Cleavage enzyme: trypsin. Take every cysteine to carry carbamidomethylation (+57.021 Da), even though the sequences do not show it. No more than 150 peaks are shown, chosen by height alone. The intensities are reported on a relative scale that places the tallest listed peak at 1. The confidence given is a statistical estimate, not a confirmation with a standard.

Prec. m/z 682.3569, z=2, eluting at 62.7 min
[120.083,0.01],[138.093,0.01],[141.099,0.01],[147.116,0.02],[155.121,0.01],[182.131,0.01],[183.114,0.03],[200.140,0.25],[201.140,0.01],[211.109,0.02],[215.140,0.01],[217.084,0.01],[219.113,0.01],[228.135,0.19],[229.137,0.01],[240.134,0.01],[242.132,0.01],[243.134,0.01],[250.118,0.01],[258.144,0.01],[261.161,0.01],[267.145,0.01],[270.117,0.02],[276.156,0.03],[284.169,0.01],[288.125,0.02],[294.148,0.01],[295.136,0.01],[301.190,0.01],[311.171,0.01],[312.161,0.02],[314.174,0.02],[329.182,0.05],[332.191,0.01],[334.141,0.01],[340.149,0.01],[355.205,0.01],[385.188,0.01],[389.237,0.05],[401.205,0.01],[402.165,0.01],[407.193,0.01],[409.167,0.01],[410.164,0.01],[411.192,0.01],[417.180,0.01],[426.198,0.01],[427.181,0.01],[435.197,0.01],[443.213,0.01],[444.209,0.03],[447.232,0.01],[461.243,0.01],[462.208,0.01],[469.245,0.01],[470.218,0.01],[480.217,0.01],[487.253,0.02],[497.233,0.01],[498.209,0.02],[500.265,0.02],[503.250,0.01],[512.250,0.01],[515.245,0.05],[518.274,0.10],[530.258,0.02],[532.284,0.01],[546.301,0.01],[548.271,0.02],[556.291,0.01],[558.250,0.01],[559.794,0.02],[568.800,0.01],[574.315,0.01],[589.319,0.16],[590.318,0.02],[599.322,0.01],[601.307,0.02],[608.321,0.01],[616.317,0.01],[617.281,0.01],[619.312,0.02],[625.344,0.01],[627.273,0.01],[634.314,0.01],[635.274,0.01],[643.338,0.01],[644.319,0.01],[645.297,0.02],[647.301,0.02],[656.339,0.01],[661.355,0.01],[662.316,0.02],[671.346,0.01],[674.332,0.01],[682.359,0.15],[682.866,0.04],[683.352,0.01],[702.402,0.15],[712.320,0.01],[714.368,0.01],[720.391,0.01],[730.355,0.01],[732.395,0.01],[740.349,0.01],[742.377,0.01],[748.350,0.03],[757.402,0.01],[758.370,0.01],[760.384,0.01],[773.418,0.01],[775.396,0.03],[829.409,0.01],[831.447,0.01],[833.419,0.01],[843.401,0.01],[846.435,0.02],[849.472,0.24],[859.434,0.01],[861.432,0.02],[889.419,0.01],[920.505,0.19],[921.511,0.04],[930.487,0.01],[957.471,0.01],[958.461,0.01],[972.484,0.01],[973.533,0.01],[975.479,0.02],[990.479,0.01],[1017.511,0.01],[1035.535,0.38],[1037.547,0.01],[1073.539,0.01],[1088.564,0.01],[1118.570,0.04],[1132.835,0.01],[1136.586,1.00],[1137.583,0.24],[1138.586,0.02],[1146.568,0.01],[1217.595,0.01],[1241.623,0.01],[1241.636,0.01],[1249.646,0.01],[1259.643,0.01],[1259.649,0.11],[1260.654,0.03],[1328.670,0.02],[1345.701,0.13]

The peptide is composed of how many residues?
The peptide is 12 residues long.

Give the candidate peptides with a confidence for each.
NLTDAFLAEIEK, probability 0.99

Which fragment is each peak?
- 120.08: Imm-F
- 147.12: y1
- 200.14: a2
- 211.11: b2-NH3
- 215.14: int(LT)
- 219.11: int(AF)
- 228.14: b2
- 229.14: b2 isotope
- 243.13: int(EI)
- 258.14: y2-H2O
- 261.16: int(FL)
- 276.16: y2
- 301.19: a3
- 311.17: b3-H2O
- 314.17: int(LAE)
- 329.18: b3
- 334.14: int(DAF)
- 389.24: y3
- 401.21: int(LTDA)
- 426.20: b4-H2O
- 427.18: b4-NH3
- 443.21: int(AEIE)
- 444.21: b4
- 461.24: int(FLAE)
- 487.25: a5
- 497.23: b5-H2O
- 500.27: y4-H2O
- 515.25: b5
- 559.79: y10-H2O++
- 568.80: y10++
- 589.32: y5
- 590.32: y5 isotope
- 625.34: y11++
- 662.32: b6
- 682.36: precursor++
- 682.87: precursor++ isotope
- 702.40: y6
- 758.37: b7-NH3
- 775.40: b7
- 829.41: b8-NH3
- 846.44: b8
- 849.47: y7
- 920.51: y8
- 921.51: y8 isotope
- 957.47: b9-H2O
- 958.46: b9-NH3
- 975.48: b9
- 1035.54: y9
- 1088.56: b10
- 1118.57: y10-H2O
- 1136.59: y10
- 1137.58: y10 isotope
- 1138.59: y10 2nd isotope
- 1217.60: b11

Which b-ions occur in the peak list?
b2, b3, b4, b5, b6, b7, b8, b9, b10 and b11.